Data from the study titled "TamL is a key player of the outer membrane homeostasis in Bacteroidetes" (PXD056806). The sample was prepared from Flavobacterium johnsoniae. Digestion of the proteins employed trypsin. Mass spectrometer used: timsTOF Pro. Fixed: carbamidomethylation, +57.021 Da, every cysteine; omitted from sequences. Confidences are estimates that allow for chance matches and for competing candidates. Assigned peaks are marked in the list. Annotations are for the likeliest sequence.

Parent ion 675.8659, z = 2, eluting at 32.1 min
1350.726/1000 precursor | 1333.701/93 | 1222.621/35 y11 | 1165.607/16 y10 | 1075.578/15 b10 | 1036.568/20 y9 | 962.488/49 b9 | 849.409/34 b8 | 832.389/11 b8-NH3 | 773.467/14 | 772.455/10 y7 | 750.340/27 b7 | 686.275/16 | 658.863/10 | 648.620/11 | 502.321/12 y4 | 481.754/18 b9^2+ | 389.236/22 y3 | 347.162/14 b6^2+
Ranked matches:
#1 KGETYNGVLLEK	99%
Molecular formula: C60H99N15O20 | Share of listed intensity explained: 90% | Cleavages seen: 9 of 11 | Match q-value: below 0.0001 | Taxon: Flavobacterium johnsoniae | Order not shown by the fragments: T4-Y5, E11-K12